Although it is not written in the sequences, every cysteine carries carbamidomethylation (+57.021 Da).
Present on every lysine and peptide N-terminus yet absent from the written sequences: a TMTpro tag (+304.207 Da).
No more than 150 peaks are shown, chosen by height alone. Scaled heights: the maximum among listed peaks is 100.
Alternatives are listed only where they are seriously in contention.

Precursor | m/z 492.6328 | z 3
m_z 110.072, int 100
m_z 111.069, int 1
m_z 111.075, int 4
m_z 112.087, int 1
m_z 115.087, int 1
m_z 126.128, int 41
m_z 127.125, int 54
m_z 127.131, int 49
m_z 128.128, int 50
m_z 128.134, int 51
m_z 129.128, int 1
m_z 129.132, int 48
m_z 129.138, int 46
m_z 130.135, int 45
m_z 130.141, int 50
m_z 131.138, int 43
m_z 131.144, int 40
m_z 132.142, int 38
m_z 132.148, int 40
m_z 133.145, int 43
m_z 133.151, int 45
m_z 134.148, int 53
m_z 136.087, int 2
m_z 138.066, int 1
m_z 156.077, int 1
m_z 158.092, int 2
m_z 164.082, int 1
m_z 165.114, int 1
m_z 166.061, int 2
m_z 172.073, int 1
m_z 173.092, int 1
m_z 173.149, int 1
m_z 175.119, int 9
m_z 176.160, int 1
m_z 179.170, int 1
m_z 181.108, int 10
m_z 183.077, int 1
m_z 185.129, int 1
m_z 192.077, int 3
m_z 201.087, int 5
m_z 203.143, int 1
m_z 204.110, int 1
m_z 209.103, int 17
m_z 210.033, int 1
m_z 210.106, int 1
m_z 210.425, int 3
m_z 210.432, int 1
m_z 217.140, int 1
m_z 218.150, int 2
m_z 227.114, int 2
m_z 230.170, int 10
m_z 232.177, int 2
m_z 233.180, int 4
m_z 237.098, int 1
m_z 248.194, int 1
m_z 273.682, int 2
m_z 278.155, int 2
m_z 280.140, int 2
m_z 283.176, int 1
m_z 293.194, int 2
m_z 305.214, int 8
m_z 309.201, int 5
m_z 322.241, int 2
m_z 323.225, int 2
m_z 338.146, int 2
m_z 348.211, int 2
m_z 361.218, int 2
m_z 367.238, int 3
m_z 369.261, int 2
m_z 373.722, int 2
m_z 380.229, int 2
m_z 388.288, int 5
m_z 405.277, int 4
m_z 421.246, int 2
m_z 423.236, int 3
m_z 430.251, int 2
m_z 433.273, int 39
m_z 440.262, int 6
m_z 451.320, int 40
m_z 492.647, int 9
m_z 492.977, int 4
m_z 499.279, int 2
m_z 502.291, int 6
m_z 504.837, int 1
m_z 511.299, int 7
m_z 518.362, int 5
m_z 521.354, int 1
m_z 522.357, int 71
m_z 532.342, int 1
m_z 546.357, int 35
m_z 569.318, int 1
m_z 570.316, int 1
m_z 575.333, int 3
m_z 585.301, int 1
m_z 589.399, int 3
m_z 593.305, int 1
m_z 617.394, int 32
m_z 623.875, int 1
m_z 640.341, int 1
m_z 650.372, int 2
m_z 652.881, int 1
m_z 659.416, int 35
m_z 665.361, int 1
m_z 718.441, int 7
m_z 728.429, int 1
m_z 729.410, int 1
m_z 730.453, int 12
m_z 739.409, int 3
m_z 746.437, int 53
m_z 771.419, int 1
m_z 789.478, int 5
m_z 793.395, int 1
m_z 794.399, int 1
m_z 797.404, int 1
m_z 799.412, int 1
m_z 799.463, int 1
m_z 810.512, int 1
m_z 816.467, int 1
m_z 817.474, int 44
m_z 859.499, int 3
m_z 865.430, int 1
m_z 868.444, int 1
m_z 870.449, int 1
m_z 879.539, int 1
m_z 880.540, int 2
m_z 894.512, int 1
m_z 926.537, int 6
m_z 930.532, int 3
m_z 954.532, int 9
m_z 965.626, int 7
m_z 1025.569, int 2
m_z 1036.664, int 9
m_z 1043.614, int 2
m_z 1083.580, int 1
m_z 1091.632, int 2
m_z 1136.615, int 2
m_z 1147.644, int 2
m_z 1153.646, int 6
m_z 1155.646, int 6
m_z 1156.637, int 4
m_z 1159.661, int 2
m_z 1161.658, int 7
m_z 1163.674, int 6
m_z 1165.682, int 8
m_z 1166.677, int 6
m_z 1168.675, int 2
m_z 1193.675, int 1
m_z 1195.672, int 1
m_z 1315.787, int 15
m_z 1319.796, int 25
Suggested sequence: QLAEAHAK
Est. probability: 99%
Lower-ranked matches: nothing close
Modified residues: only the fixed ones; Molecular formula: C53[13C]14H112N14[15N]4O18; Mass error: +0.9 ppm; Bond coverage: 7 of 7; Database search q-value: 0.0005; Protein match: Plectin isoform X1 (LOC103048428, A0A9F3QTW4); Protein's organism: Python bivittatus; Measured neutral mass: 1474.877 Da; Order not fixed by the main ion series: none
Fragment ions: 110.072 imm(H); 522.357 y2; 127.125 reporter ion; 134.148 reporter ion; 746.437 b4; 128.134 reporter ion; 130.141 reporter ion; 128.128 reporter ion; 127.131 reporter ion; 129.132 reporter ion; 129.138 reporter ion; 133.151 reporter ion; 130.135 reporter ion; 817.474 b5; 133.145 reporter ion; 131.138 reporter ion; 126.128 reporter ion; 132.148 reporter ion; 451.320 y1; 131.144 reporter ion; 433.273 b1; 132.142 reporter ion; 659.416 y3; 546.357 b2; 617.394 b3; 209.103 int. AH; 730.453 y4; 181.108 int. AH-CO; 954.532 b6; 305.214 cleaved tag; 718.441 a4; 926.537 a6; 789.478 a5; 518.362 a2; 201.087 int. AE; 111.075 imm(H) iso1; 405.277 a1; 930.532 y6; 859.499 y5; 589.399 a3; 1043.614 y7; 280.140 int. AHA; 338.146 int. EAH; 1025.569 b7; 421.246 y5-H2O++; 430.251 y5++; 185.129 int. LA; 210.106 int. AH iso1; 173.092 int. AE-CO; 799.463 b5-H2O; 729.410 b4-NH3; 129.128 reporter ion; 728.429 b4-H2O; 183.077 int. AE-H2O

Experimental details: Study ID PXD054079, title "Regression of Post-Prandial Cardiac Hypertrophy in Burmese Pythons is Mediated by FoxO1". Species of origin: Python bivittatus. Ventricle lysed in SDS buffer, reduced/alkylated, SP3 digestion with Lys-C/trypsin, TMTpro 16-plex labelling, high-pH reversed-phase fractionation into 12 fractions, nano C18 LC on Q Exactive HF-X, HCD MS2 data-dependent top-15. Sample details: material: heart ventricle tissue; mixed: pooled feeding timepoints (TMT multiplex). The proteins had been digested by trypsin. The peptides were measured on Q Exactive HF-X. Where isotope peaks gave a fragment's charge, it was converted to its singly charged m/z.